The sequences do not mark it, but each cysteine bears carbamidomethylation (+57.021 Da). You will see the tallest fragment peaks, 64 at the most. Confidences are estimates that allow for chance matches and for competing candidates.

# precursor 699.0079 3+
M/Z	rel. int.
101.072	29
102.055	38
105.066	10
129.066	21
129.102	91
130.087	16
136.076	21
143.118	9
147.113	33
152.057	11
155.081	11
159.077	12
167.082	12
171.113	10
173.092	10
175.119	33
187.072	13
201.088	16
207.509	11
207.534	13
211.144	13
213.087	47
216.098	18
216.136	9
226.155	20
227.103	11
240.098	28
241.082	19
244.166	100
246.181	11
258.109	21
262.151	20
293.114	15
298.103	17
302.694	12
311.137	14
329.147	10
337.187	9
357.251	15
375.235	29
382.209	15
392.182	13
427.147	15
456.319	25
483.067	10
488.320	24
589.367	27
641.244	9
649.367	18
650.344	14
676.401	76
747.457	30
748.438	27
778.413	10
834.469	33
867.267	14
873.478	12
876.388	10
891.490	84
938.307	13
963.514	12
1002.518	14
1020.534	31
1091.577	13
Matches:
1. KSPS(ph)PGIEQAEGSASTLLSR (confidence 90%)
2. KS(ph)PSPGIEQAEGSASTLLSR (confidence 5%)
Elemental formula: C84H144N25O35P; Mass error: +1.2 ppm; Matched intensity: 44%; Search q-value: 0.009; Source protein: RNA binding protein Jsn1 (NCU06199, Q7SBC4); Location: 177-196; Specificity: one end was not made by the enzyme; Stretches of unproven order: K1-S2, P3-E8, S13-A14
Peaks accounted for for the first candidate:
101.072	Imm-Q
102.055	Imm-E
175.119	y_1
216.098	int GSA
216.136	b_2
240.098	int AEG-H2O
258.109	int AEG
262.151	y_2
311.137	int EQA-H2O
329.147	int EQA
375.235	y_3
382.209	b_4-H3PO4
488.320	y_4
589.367	y_5
649.367	b_7-H3PO4
676.401	y_6
778.413	b_8-H3PO4
834.469	y_8
873.478	y_9-H2O
876.388	b_8
891.490	y_9
1002.518	y_10-H2O
1020.534	y_10
1091.577	y_11

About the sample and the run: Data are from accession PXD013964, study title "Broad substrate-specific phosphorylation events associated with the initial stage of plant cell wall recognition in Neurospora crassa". In terms of species, the sample is from Neurospora crassa. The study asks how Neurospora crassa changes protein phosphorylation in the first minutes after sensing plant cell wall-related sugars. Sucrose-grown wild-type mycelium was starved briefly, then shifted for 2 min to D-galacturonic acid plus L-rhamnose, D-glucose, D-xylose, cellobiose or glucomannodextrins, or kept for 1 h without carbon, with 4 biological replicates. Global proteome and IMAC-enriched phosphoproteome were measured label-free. Proteins were cut into peptides with trypsin. Data were collected on Q Exactive.